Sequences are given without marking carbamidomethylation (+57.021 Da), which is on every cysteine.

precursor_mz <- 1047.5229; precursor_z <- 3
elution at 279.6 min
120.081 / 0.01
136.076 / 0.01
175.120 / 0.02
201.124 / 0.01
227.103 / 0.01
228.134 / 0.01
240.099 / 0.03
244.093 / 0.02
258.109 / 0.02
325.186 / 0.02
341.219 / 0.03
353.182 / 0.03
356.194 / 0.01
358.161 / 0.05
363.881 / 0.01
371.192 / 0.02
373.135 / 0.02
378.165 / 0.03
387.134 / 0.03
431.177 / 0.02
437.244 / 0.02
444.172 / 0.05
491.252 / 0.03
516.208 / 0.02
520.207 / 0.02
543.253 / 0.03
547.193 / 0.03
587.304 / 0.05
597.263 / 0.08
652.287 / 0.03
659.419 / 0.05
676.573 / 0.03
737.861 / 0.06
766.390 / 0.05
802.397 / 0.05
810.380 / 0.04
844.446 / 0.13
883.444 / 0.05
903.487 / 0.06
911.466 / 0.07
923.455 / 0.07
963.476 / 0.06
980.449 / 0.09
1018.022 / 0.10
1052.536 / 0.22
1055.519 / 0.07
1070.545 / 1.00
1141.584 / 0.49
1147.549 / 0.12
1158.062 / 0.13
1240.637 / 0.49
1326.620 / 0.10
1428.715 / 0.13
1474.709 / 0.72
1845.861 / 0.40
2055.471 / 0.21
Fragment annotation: y1 = 175.120, y5 = 659.419, y7 = 903.487, y9 = 1147.549, y12 = 1474.709, y12++ = 737.861, y15 = 1845.861, y15++ = 923.455, b2 = 258.109, b3 = 371.192, b2-H2O = 240.099, b3-H2O = 353.182, b5-H2O = 597.263, b7-NH3 = 810.380, int NQL = 356.194, int LED = 358.161
Sequence: EQLEDLVNQLLLEEPTEEDEDEKKVR
Certainty: probable, 90%
Alternative assignments: -
PTMs: none; Calculated monoisotopic mass: 3139.5408 Da; Error: +1.9 ppm; Bond coverage: 8 of 25; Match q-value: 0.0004; Neutral mass: 3139.547 Da

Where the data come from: The study's record names Homo sapiens and Toxoplasma gondii RH. Recorded for this sample: strain: RH AP2XII-1 mAID / AP2XI-2 mAID; material: infected human foreskin fibroblast cells; genotype: AP2XII-1 and AP2XI-2 conditional double knockdown (auxin-inducible degron); treatment: indole-3-acetic acid (AP2 depletion); time: 48 h; medium: DMEM with 10% fetal bovine serum. The digesting enzyme was trypsin. MS used: Q Exactive HF.